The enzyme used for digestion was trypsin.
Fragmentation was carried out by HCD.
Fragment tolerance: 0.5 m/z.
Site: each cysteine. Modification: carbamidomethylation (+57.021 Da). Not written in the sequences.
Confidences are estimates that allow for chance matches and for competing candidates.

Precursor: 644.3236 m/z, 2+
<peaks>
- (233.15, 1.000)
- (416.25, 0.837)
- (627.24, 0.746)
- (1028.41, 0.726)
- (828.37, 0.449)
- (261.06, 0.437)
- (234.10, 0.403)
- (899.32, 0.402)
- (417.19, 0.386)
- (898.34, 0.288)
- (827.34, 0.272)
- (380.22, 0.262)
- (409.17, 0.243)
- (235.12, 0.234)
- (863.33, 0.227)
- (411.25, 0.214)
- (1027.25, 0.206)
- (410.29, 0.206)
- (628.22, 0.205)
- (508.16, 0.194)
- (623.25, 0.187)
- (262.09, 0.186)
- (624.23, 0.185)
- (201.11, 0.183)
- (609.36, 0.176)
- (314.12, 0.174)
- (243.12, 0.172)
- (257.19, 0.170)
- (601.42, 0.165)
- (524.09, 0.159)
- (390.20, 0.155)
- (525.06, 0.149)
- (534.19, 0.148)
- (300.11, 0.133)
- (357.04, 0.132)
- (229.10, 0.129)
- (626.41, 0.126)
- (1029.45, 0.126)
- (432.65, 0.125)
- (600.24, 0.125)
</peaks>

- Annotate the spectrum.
  409.17: y3
524.09: y4
623.25: y5
827.34: y7
898.34: y8
261.06: b2
390.20: b3
243.12: b2-H2O
233.15: a2

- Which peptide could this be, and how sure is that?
  FLEAGFVDSFR
Assignment confidence: high

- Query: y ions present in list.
  y3, y4, y5, y7 and y8.